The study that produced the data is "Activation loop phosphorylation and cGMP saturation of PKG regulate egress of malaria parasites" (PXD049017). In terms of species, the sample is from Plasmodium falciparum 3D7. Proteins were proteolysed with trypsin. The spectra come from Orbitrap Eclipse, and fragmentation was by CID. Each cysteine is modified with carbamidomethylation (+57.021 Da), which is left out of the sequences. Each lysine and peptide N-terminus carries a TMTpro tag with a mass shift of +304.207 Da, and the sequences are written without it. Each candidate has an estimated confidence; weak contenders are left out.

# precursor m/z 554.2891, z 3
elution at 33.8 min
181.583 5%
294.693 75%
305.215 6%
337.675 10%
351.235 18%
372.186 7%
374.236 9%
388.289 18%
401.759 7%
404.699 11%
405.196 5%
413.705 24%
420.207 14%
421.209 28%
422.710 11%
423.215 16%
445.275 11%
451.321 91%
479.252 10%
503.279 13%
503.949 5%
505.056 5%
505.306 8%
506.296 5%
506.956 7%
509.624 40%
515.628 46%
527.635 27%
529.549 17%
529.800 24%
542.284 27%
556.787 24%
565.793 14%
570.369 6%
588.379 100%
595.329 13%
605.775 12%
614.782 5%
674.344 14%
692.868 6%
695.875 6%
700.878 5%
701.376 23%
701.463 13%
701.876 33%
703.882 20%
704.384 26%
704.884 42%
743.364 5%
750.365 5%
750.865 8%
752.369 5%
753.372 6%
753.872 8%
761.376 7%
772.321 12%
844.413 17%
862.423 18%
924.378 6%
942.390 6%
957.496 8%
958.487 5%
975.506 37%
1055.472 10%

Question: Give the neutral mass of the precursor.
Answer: 1659.845 Da, obtained as 3 × (m/z − 1.00728).

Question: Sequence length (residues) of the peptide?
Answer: Residues: 9.

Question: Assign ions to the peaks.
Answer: y1+ 451.321 | y2+ 588.379 | y2++ 294.693 | y3+ 701.463 | y3++ 351.235 | y4++ 401.759 | y5++ 445.275 | y8++ 595.329 | b4+ 772.321 | b8++ 605.775 | y2-H2O+ 570.369 | b2-H3PO4+ 503.279 | b4-H3PO4+ 674.344 | b5-H3PO4+ 761.376 | b6-H3PO4+ 862.423 | b6-H2O+ 942.390 | b7-H3PO4+ 975.506 | b7-H2O+ 1055.472 | b8-H3PO4++ 556.787 | intact tag 305.215

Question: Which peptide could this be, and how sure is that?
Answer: S(ph)EGNSTLHK (0.99)

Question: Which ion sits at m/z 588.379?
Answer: Ion y2+ is the peak at m/z 588.379: the last 2 residues (HK), charge 1+.

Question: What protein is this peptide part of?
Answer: Metacaspase-2 (MCA2, Q8IL84), residues 461 to 469.